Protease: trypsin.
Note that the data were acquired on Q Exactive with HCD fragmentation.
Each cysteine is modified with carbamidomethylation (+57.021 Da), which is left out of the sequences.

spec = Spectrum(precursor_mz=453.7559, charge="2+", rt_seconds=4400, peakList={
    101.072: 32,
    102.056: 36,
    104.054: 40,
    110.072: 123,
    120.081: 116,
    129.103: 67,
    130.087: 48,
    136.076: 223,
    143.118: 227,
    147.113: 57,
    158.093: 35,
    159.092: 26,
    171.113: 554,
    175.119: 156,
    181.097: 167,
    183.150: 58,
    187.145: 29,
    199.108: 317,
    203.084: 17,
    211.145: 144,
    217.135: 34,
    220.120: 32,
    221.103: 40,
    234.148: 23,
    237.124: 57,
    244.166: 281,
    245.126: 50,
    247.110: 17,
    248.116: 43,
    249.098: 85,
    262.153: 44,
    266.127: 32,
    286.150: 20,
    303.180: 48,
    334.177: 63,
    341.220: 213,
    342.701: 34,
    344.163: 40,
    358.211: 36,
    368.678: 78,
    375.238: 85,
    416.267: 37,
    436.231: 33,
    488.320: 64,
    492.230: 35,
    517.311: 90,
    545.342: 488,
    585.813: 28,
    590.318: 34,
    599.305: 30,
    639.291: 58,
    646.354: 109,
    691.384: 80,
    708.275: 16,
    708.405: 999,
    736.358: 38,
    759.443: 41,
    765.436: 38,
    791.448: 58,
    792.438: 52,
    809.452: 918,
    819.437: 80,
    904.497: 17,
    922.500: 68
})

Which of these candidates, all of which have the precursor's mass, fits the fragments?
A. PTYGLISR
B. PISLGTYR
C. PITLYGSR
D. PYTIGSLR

A, i.e. PTYGLISR. Count the b and y ions that match: 8 for A, 3 for B, 4 for C and 4 for D.

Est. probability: 99%
What each peak is: 175.119 (y1+), 262.153 (y2+), 375.238 (y3+), 488.320 (y4+), 545.342 (y5+), 708.405 (y6+), 809.452 (y7+), 199.108 (b2+), 158.093 (y1-NH3+), 245.126 (y2-NH3+), 358.211 (y3-NH3+), 691.384 (y6-NH3+), 791.448 (y7-H2O+), 181.097 (b2-H2O+), 344.163 (b3-H2O+), 171.113 (a2+), 334.177 (a3+), 136.076 (Y immonium)